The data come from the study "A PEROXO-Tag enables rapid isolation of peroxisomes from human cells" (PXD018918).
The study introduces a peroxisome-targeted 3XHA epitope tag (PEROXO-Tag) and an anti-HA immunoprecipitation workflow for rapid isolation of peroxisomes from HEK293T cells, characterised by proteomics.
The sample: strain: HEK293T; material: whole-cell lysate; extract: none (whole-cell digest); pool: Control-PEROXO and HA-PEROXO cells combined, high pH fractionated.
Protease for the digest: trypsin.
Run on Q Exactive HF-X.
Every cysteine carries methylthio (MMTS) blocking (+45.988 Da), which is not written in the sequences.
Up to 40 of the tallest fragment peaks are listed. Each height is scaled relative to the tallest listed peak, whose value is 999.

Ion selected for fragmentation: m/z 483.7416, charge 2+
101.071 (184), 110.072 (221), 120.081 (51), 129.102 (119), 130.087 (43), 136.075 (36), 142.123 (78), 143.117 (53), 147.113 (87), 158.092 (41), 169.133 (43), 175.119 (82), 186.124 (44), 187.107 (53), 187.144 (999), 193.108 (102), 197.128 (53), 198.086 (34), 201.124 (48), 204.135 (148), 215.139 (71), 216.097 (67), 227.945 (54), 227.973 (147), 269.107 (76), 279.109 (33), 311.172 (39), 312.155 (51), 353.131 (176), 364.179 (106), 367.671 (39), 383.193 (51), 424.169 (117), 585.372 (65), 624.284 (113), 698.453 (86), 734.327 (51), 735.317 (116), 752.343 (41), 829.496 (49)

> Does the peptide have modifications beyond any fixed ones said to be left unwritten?
Modifications to report: none.

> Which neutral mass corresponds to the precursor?
M = (m/z − 1.00728) × 2 = 965.469 Da.

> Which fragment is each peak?
147.113 -> y1; 204.135 -> y2; 353.131 -> y3; 424.169 -> y4; 624.284 -> y6; 752.343 -> y7; 215.139 -> b2; 129.102 -> y1-H2O; 130.087 -> y1-NH3; 186.124 -> y2-H2O; 187.107 -> y2-NH3; 734.327 -> y7-H2O; 735.317 -> y7-NH3; 367.671 -> y7-H2O^2; 197.128 -> b2-H2O; 187.144 -> a2; 198.086 -> QS-H2O internal; 201.124 -> SL internal; 216.097 -> QS internal; 101.071 -> imm. Q

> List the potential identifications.
TLQSLACGK
Est. probability: 0.99